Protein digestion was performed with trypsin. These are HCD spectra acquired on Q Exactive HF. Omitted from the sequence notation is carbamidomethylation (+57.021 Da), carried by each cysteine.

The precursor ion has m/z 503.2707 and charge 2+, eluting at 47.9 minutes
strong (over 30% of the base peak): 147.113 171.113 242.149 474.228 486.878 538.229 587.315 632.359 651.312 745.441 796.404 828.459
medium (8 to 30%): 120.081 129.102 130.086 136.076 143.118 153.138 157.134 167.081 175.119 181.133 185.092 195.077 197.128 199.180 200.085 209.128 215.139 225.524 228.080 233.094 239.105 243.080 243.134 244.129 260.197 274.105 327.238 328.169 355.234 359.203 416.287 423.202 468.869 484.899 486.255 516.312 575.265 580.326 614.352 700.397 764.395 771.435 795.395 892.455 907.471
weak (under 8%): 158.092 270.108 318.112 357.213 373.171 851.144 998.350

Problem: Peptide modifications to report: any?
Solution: Yes, specifically oxidation on M8.

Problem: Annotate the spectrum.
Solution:
- a_2, 143.118
- y_1-NH3, 158.092
- b_2, 171.113
- y_1, 175.119
- b_3, 242.149
- a_4, 327.238
- b_4, 355.234
- y_3-CH4SO, 359.203
- y_3, 423.202
- y_4-CH4SO, 474.228
- y_4, 538.229
- y_5-CH4SO, 587.315
- y_5, 651.312
- y_6-CH4SO, 700.397
- y_6, 764.395
- y_7-CH4SO, 771.435
- y_8-CH4SO, 828.459
- y_8, 892.455

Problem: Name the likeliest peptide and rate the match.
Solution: LGALIDTM(+15.99)R
Chance of being right: 90%